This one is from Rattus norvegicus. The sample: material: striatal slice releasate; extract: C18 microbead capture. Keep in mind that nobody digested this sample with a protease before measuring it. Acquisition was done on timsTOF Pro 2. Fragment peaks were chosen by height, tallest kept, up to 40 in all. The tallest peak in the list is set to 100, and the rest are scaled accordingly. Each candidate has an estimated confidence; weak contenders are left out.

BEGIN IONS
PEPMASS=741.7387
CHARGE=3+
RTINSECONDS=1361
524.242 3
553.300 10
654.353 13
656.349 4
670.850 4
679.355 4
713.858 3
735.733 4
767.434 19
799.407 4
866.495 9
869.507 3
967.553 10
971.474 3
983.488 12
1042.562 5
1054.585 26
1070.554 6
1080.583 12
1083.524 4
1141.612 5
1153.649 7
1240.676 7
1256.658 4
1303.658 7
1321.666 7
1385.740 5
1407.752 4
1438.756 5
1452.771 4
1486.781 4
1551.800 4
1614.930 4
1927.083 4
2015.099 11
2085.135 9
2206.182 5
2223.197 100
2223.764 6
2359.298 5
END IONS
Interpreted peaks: 553.300 is y4; 654.353 is y5; 767.434 is y6; 866.495 is y7; 967.553 is y8; 1054.585 is y9; 1153.649 is y10; 1240.676 is y11; 2015.099 is y18; 524.242 is b5; 799.407 is b7; 1070.554 is b10; 1256.658 is b12; 679.355 is b13^2; 1407.752 is y13-NH3; 670.850 is b13-NH3^2; 1438.756 is b14-H2O; 1042.562 is a10; 735.733 is parent-H2O^3; 2223.197 is parent
ID: HASLDKFLASVSTVLTSKYR (confidence 0.99)
PTMs: none
Intensity explained: 70%
Bond coverage: 11 of 19
Order not shown by the fragments: H1-A2, S3-D5, K6-F7, L8-A9, S17-R20